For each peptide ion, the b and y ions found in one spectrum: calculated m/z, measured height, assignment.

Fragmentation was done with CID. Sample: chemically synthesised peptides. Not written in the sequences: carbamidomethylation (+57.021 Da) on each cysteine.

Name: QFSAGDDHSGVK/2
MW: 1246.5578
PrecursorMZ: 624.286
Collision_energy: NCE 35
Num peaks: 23
246.181 2 y2
303.203 6 y3
390.235 16 y4
407.688 1 y8^2
434.203 2 b4
443.207 18 y9^2
473.188 2 b9^2
486.723 86 y10^2
527.294 10 y5
551.233 5 b11^2
560.257 29 y11^2
606.252 100 b6
642.321 7 y6
721.279 2 b7
757.348 4 y7
814.369 20 y8
858.338 7 b8
885.406 9 y9
945.370 5 b9
972.438 16 y10
1002.391 2 b10
1101.460 17 b11
1119.506 2 y11

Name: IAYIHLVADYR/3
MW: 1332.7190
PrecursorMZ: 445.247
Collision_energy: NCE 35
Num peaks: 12
185.128 9 b2
338.182 18 y2
356.213 1 b6^2
405.747 3 b7^2
437.233 4 y7^2
493.775 7 y8^2
498.779 14 b9^2
524.246 5 y4
575.306 100 y9^2
598.335 1 b5
610.825 46 y10^2
623.315 3 y5

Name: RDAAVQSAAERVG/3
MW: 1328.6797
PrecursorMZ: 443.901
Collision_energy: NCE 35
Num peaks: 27
175.108 4 y2
257.143 7 b5^2
266.148 5 y5^2
272.135 3 b2
301.666 12 y6^2
321.172 32 b6^2
331.209 11 y3
343.172 1 b3
345.182 20 y7^2
364.688 24 b7^2
400.206 53 b8^2
409.212 16 y8^2
414.210 16 b4
435.725 33 b9^2
458.746 1 y9^2
460.251 37 y4
494.265 7 y10^2
500.246 13 b10^2
513.278 29 b5
531.289 100 y5
578.297 67 b11^2
602.326 24 y6
627.831 29 b12^2
641.337 12 b6
689.358 25 y7
728.369 3 b7
799.406 4 b8

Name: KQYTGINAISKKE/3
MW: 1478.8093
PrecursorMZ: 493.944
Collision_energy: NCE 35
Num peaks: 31
148.060 3 y1
246.145 2 y4^2
257.161 3 b2
276.155 22 y2
302.687 10 y5^2
338.205 11 y6^2
346.192 2 b6^2
395.227 25 y7^2
403.214 9 b7^2
404.250 7 y3
420.224 5 b3
438.732 24 b8^2
451.769 2 y8^2
480.280 4 y9^2
521.272 2 b4
530.803 8 y10^2
538.790 2 b10^2
578.293 16 b5
602.838 9 b11^2
604.366 40 y5
612.335 53 y11^2
666.885 41 b12^2
675.404 25 y6
676.364 100 y12^2
691.377 24 b6
789.446 13 y7
805.420 10 b7
876.457 13 b8
989.541 2 b9
1060.600 2 y10
1076.573 2 b10

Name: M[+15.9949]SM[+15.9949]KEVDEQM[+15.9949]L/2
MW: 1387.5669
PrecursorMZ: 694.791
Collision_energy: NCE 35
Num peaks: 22
235.075 1 b2
279.137 16 y2
382.110 3 b3
407.196 14 y3
491.696 1 b8^2
504.239 1 y8^2
510.205 3 b4
536.238 6 y4
555.726 21 b9^2
577.757 2 y9^2
621.273 7 y10^2
629.243 100 b10^2
639.248 10 b5
651.265 28 y5
738.316 46 b6
750.334 6 y6
853.343 23 b7
879.376 3 y7
982.386 30 b8
1007.471 4 y8
1110.444 38 b9
1154.507 2 y9

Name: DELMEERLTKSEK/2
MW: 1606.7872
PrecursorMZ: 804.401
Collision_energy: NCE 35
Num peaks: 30
245.077 9 b2
276.155 4 y2
358.161 14 b3
363.187 27 y3
431.261 1 y7^2
489.201 3 b4
491.282 7 y4
495.783 2 y8^2
559.263 2 b9^2
560.304 3 y9^2
592.330 12 y5
618.244 11 b5
623.311 2 b10^2
625.824 7 y10^2
666.827 21 b11^2
682.366 70 y11^2
705.414 7 y6
731.348 56 b12^2
747.287 100 b6
861.515 18 y7
903.388 13 b7
990.558 22 y8
1016.472 19 b8
1117.519 35 b9
1119.600 18 y9
1245.614 71 b10
1250.641 11 y10
1332.646 8 b11
1363.725 2 y11
1461.689 12 b12

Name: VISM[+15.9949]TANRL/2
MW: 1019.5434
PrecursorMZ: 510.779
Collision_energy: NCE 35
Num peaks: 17
213.160 24 b2
288.203 5 y2
300.192 4 b3
402.246 15 y3
404.703 47 y7^2
445.232 36 b8^2
447.227 4 b4
461.245 9 y8^2
473.283 16 y4
548.275 4 b5
574.331 22 y5
619.312 4 b6
721.366 8 y6
733.355 2 b7
808.398 100 y7
889.456 2 b8
921.482 1 y8

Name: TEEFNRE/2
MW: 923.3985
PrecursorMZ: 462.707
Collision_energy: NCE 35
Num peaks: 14
148.060 3 y1
231.098 48 b2
304.162 3 y2
347.661 2 y5^2
360.140 16 b3
389.180 10 b6^2
412.183 2 y6^2
418.204 13 y3
507.209 4 b4
565.273 34 y4
621.251 2 b5
694.315 100 y5
777.353 6 b6
823.358 1 y6

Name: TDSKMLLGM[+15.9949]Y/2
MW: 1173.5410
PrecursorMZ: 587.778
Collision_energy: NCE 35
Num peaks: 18
182.081 8 y1
217.082 11 b2
304.114 1 b3
329.117 11 y2
386.138 58 y3
432.209 6 b4
479.740 7 y8^2
497.241 34 b9^2
499.222 48 y4
563.249 7 b5
612.306 7 y5
676.333 45 b6
743.347 11 y6
789.417 100 b7
846.439 10 b8
871.442 4 y7
958.474 27 y8
993.474 19 b9

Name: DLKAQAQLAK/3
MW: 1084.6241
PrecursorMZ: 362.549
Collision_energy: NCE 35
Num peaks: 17
147.113 2 y1
218.150 4 y2
229.118 10 b2
230.150 3 y4^2
265.668 3 y5^2
278.658 4 b5^2
314.177 5 b6^2
331.234 15 y3
378.206 4 b7^2
429.264 100 y8^2
434.748 2 b8^2
459.293 9 y4
470.267 2 b9^2
485.806 3 y9^2
530.330 8 y5
556.309 3 b5
627.346 2 b6